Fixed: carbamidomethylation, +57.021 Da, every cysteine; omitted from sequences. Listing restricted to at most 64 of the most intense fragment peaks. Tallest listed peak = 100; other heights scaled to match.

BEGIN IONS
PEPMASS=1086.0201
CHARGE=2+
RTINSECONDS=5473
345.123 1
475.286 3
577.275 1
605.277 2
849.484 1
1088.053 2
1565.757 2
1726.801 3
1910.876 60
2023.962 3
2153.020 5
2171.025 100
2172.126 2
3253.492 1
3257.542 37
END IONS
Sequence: FLPSCPDCLTMNFISQLK, highly likely
PTMs: only the fixed ones; Explained intensity: 78%; Bond coverage: 6 of 17; Precursor neutral mass: 2170.026 Da; Residues whose order the peaks leave open: P3-S4, P6-M11, N12-I14, S15-K18
Identified fragments: 345.12 is internal-PSC; 475.29 is y4+; 605.28 is b5+; 849.48 is y7+; 1726.80 is y14+; 1910.88 is y16+; 2023.96 is y17+; 2171.03 is precursor+

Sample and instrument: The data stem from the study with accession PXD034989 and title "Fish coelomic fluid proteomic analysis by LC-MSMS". The digestion used trypsin. The instrument used was timsTOF Pro.